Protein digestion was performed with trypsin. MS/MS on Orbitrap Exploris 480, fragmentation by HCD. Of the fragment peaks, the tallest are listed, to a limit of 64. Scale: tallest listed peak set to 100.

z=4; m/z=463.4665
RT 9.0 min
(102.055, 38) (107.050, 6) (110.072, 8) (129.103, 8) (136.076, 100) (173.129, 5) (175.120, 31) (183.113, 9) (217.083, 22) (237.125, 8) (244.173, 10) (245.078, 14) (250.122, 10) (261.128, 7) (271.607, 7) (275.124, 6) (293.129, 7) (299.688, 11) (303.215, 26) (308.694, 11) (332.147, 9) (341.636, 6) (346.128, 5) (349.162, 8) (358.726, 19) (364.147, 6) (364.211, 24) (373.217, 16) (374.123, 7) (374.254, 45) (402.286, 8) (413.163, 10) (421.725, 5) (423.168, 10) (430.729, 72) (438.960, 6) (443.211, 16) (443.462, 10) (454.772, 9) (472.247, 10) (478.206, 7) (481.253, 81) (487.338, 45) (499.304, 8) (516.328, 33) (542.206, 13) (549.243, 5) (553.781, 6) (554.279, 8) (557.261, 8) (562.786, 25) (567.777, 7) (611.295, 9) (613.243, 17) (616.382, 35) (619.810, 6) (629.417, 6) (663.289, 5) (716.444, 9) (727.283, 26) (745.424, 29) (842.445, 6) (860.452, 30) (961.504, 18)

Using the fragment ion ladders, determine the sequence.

The precursor ion at m/z 463.4665 carries charge 4+, so its neutral mass is 1849.837 Da.

The y series goes from the C-terminus, and its starting value is water plus a proton (19.018):
y1 175.120: +156.102 = R
y2 303.215: +128.095 = K
y3 374.254: +71.039 = A
y4 487.338: +113.084 = L/I
y5 616.382: +129.044 = E
y6 745.424: +129.042 = E
y7 860.452: +115.028 = D
y8 961.504: +101.052 = T
From the final y ion to the whole peptide (MH+): 889.34 = a stretch that the mass alone does not identify

Take a proton (1.007) as the start and read the b series from the N-terminus:
b ion 413.163: +412.156 = a stretch that the mass alone does not identify
b ion 542.206: +129.043 = E
b ion 613.243: +71.037 = A
b ion 727.283: +114.040 = N

Across the two ladders, b 727.283 to the complement of y 961.504: 163.06 = Y

The steps fix [412.156]EANYTDEELAKR, where a mass stands for residues that they leave open. L = Leu or Ile.

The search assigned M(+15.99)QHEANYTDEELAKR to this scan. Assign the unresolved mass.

M(+15.99)QH accounts for the 412.156 gap (calc. 412.153).
Whole peptide: calculated 1849.826 Da, measured 1849.837.

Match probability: 99%
Annotated peaks:
175.120: y1
303.215: y2
374.254: y3
487.338: y4
244.173: y4(2+)
616.382: y5
308.694: y5(2+)
745.424: y6
373.217: y6(2+)
860.452: y7
430.729: y7(2+)
961.504: y8
481.253: y8(2+)
562.786: y9(2+)
619.810: y10(2+)
413.163: b3
542.206: b4
271.607: b4(2+)
613.243: b5
727.283: b6
364.147: b6(2+)
299.688: y5-H2O(2+)
364.211: y6-H2O(2+)
842.445: y7-H2O
421.725: y7-H2O(2+)
472.247: y8-H2O(2+)
553.781: y9-H2O(2+)
611.295: y10-NH3(2+)
349.162: b3-CH4SO
478.206: b4-CH4SO
549.243: b5-CH4SO
663.289: b6-CH4SO
217.083: int TD
245.078: int DE
346.128: int TDE
374.123: int DEE
102.055: imm(E)
110.072: imm(H)
136.076: imm(Y)
554.279: y9-H2O(2+) 13C